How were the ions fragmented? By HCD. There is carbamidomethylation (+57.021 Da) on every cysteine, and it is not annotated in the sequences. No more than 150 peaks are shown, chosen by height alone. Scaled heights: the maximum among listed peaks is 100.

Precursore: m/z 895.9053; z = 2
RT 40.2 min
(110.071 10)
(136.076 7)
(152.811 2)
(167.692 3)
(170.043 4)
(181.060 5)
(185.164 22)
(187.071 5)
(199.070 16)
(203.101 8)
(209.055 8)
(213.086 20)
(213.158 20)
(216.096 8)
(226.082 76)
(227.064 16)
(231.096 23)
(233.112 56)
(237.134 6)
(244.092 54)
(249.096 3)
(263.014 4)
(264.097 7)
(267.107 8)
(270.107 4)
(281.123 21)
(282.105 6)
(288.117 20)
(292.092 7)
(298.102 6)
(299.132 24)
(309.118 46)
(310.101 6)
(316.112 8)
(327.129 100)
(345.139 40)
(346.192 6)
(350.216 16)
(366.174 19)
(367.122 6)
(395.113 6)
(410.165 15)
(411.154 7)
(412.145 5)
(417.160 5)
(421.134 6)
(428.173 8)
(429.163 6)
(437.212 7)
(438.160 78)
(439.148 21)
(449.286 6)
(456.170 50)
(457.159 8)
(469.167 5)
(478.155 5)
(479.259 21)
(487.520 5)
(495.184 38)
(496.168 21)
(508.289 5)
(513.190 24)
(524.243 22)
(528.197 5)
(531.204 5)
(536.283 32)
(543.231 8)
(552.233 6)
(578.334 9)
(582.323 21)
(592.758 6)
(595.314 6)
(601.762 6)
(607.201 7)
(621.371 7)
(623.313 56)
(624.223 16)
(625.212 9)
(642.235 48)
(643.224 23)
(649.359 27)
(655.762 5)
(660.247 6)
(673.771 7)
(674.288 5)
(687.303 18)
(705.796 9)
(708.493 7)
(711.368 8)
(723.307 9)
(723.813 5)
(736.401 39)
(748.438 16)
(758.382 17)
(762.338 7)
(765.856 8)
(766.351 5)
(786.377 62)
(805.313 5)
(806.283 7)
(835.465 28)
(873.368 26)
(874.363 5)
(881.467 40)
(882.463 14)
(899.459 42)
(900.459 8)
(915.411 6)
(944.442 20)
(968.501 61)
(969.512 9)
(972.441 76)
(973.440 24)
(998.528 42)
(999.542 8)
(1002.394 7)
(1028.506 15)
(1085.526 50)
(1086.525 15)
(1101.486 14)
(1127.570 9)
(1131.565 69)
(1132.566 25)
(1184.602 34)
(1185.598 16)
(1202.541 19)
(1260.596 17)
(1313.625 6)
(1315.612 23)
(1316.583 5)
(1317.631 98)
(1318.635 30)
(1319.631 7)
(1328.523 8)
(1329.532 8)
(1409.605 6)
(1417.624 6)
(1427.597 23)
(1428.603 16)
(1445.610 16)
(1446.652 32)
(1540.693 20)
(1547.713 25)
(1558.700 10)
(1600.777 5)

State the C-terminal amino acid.
It is aspartate (D).

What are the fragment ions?
233.112 [y2], 346.192 [y3], 582.323 [y5], 711.368 [y6], 881.467 [y8], 968.501 [y9], 1131.565 [y10], 1260.596 [y11], 1317.631 [y12], 1446.652 [y13], 1547.713 [y14], 244.092 [b2], 345.139 [b3], 531.204 [b5], 660.247 [b6], 673.771 [b12++], 1445.610 [b13], 723.307 [b13++], 1558.700 [b14], 226.082 [b2-H2O], 227.064 [b2-NH3], 327.129 [b3-H2O], 456.170 [b4-H2O], 457.159 [b4-NH3], 513.190 [b5-H2O], 642.235 [b6-H2O], 643.224 [b6-NH3], 806.283 [b7-NH3], 1328.523 [b12-H2O], 1427.597 [b13-H2O], 1540.693 [b14-H2O], 216.096 [a2], 1417.624 [a13], 185.164 [internal VI-CO], 187.071 [internal EG], 203.101 [internal TE-CO], 213.086 [internal TE-H2O], 213.158 [internal VI], 231.096 [internal TE], 237.134 [internal HV], 249.096 [internal EH-H2O], 267.107 [internal EH], 270.107 [internal TEG-H2O], 288.117 [internal TEG], 298.102 [internal EGE-H2O], 316.112 [internal EGE], 350.216 [internal HVI], 366.174 [internal EHV], 417.160 [internal TEGE], 437.212 [internal GIEH], 449.286 [internal HVIV], 479.259 [internal IEHV], 110.071 [H immonium], 136.076 [Y immonium], 723.813 [b13++ isotope], 882.463 [y8 isotope], 969.512 [y9 isotope], 1132.566 [y10 isotope], 1318.635 [y12 isotope], 1319.631 [y12 2nd isotope], 1329.532 [b12-H2O isotope], 1428.603 [b13-H2O isotope]

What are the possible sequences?
1) ENTEGEYSGIEHVIVD - confident, 99%

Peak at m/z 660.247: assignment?
m/z: 660.247 | Ion: b6 | Description: the first 6 residues (ENTEGE), charge 1+

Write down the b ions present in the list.
b2, b3, b5, b6, b12, b13 and b14.